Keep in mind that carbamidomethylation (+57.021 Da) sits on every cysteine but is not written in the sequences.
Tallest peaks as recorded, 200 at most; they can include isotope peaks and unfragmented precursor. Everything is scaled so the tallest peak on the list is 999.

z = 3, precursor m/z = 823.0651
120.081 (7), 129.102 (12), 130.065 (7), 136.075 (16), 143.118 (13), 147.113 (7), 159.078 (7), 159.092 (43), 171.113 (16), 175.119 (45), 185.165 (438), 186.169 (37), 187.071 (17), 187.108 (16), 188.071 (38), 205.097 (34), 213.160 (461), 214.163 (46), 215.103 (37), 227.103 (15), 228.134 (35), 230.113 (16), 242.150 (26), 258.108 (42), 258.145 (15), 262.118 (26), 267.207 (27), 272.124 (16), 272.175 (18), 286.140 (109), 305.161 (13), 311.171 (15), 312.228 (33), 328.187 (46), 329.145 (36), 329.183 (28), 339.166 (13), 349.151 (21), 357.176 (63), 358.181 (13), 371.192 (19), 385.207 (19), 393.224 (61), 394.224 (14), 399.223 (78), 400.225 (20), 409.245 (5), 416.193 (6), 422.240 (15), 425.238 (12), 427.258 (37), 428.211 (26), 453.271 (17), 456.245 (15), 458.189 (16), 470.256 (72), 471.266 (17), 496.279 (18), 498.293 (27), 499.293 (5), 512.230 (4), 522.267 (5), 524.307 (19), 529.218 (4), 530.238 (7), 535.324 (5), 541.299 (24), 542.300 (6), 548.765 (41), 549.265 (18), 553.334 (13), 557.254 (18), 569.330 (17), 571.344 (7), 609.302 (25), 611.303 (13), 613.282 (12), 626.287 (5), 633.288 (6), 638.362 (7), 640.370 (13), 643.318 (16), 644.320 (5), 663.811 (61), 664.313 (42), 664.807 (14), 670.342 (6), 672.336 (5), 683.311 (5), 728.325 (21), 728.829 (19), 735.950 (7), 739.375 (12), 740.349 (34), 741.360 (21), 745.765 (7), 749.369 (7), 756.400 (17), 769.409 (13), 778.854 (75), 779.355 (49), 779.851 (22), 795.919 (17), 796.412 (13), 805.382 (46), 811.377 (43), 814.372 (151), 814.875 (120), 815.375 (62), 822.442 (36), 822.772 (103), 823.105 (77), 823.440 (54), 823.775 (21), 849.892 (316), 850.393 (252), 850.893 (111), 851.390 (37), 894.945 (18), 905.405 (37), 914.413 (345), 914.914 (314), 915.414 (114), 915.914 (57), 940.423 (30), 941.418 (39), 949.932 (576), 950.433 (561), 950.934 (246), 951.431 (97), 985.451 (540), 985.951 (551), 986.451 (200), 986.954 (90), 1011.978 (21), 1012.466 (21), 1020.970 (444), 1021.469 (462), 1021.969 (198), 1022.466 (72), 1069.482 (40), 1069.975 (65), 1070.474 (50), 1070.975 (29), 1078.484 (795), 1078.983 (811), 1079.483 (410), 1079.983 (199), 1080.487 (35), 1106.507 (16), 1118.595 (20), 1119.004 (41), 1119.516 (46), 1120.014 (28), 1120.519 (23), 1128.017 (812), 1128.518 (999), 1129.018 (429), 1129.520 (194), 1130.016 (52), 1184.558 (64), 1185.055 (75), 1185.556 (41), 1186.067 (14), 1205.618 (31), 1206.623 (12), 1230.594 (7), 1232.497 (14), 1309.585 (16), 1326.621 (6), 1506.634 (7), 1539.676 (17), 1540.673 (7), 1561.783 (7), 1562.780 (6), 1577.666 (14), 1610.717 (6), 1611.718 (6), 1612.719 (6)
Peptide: VLVDAAAEAATETEREAMSEAFR (near certain)
Modifications: none; Chemical formula: C103H167N29O39S; Monoisotopic mass: 2466.1697 Da; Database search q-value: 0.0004; Residues the ladder does not order: A17-M18, A21-F22
Peaks accounted for: y21^2 13C (1128.518); y21^2 (1128.017); y20^2 13C (1078.983); y20^2 (1078.484); y17^2 (949.932); y17^2 13C (950.433); y18^2 13C (985.951); y18^2 (985.451); y19^2 13C (1021.469); b2 (213.160); y19^2 (1020.970); a2 (185.165); y21^2 13C2 (1129.018); y20^2 13C2 (1079.483); y16^2 (914.413); y15^2 (849.892); y16^2 13C (914.914); y15^2 13C (850.393); y17^2 13C2 (950.934); y18^2 13C2 (986.451); y20^2 13C3 (1079.983); y19^2 13C2 (1021.969); y21^2 13C3 (1129.520); y14^2 (814.372); y14^2 13C (814.875); y16^2 13C2 (915.414); y15^2 13C2 (850.893); internal VDA (286.140); y17^2 13C3 (951.431); y18^2 13C3 (986.954); internal LVDA (399.223); y13^2 (778.854); y22^2 13C (1185.055); y19^2 13C3 (1022.466); y20-17^2 (1069.975); y22^2 (1184.558); internal VDAA (357.176); y14^2 13C2 (815.375); y11^2 (663.811); y3 (393.224); y16^2 13C3 (915.914); y20-17^2 13C (1070.474); y13^2 13C (779.355); internal LVD (328.187); b2 13C (214.163); y21-18^2 13C (1119.516); y1 (175.119); y7 (811.377); internal DAA (258.108); y11^2 13C (664.313); y9^2 (548.765); y22^2 13C2 (1185.556); y21-18^2 (1119.004); y20-18^2 (1069.482); y17-17^2 (941.418); y15^2 13C3 (851.390); y16-18^2 (905.405); a2 13C (186.169); b4 (427.258); internal VD (215.103); internal DAAA (329.145); b3 (312.228); y8 (940.423); y20-17^2 13C2 (1070.975); y21-18^2 13C2 (1120.014); b5 (498.293); y5 (609.302); y21-18^2 13C3 (1120.519); y13^2 13C2 (779.851); y12^2 (728.325); internal LVDA 13C (400.225); y12^2 13C (728.829); y9^2 13C (549.265); internal DA (187.071); y13-17 (1539.676); b6 (569.330); y11-17 (1309.585); internal AAE (272.124); internal VD-28 (187.108); y22^2 13C3 (1186.067); y3 13C (394.224); b7 (640.370); b8 (769.409); y2-17 (305.161); internal VDAA 13C (358.181); y10^2 (613.282); imm(F) (120.081); internal DA-28 (159.078); y13-17 13C (1540.673); y11 (1326.621); y14-17 13C2 (1612.719); y14-17 13C (1611.718); y14-17 (1610.717); y4 (522.267); b5 13C (499.293); b4-18 (409.245)

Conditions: Digest: trypsin. Recorded with HCD fragmentation (instrument: Q Exactive).